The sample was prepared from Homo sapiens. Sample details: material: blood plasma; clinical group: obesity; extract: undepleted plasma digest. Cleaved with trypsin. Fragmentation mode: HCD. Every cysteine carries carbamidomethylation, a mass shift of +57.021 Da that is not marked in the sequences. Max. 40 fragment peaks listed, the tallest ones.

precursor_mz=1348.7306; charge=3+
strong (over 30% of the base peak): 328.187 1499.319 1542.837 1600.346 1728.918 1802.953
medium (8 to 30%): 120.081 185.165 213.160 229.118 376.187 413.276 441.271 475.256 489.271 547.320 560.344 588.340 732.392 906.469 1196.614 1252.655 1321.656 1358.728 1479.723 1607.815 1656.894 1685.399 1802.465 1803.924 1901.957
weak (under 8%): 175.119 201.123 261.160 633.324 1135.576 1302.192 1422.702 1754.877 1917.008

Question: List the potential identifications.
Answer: IVDLFSGLDSPAILVLVNYIFFKGTWTQPFDLASTR, very high, 99%

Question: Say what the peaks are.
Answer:
* 120.081 = immonium F
* 175.119 = y1
* 185.165 = a2
* 201.123 = internal DL-CO
* 213.160 = b2
* 229.118 = internal DL
* 261.160 = internal LF
* 328.187 = b3
* 376.187 = internal DLF
* 413.276 = a4
* 441.271 = b4
* 475.256 = internal VDLF
* 547.320 = y5
* 560.344 = a5
* 588.340 = b5
* 732.392 = b7
* 906.469 = y8
* 1135.576 = y10
* 1252.655 = y21++
* 1302.192 = y22++
* 1321.656 = y11
* 1358.728 = y23++
* 1422.702 = y12
* 1479.723 = y13
* 1499.319 = y26++
* 1542.837 = y27++
* 1600.346 = y28++
* 1607.815 = y14
* 1656.894 = y29++
* 1685.399 = y30++
* 1728.918 = y31++
* 1754.877 = y15
* 1802.465 = y32++
* 1802.953 = y32++ isotope
* 1901.957 = y16

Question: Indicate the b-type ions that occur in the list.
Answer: b2, b3, b4, b5 and b7.

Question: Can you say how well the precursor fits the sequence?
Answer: Compared with the calculated m/z (1348.7222), the error amounts to +6.2 ppm.

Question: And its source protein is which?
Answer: Corticosteroid-binding globulin (SERPINA6, P08185), residues 182 to 217.